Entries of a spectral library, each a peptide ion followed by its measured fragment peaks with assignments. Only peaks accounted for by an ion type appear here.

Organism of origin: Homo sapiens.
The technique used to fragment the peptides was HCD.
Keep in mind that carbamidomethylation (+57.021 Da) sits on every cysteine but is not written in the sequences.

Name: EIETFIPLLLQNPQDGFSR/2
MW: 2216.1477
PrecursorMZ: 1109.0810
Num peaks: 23
211.143 39 int. IP
215.139 49 a2
243.133 70 b2
324.227 51 int. IPL
372.176 47 b3
455.212 135 b4-H2O
466.239 296 y4
491.249 62 int. IETF
592.296 44 a5
602.279 212 b5-H2O
620.286 111 b5
733.366 61 b6
742.892 63 y13(2+)
743.393 69 y13(2+) M+1
806.376 173 y7
920.417 127 y8
1048.487 98 y9
1161.557 161 y10
1274.652 86 y11
1387.728 46 y12
1467.767 43 y13-NH3
1484.781 999 y13
1597.877 108 y14
Estimated probability: 99%

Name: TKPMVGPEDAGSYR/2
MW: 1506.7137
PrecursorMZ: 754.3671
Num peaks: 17
175.120 27 y1
201.106 284 int. PM-CO
212.140 41 b2-H2O
229.102 448 int. PM
230.151 142 b2
244.095 47 int. DAG
327.207 24 b3
328.173 181 int. PMV
447.704 39 y8(2+)
553.277 515 y5
639.793 216 y12(2+)
668.308 108 y6
894.405 377 y8
951.423 999 y9
1050.489 519 y10
1181.528 116 y11
1278.587 545 y12
Estimated probability: 99%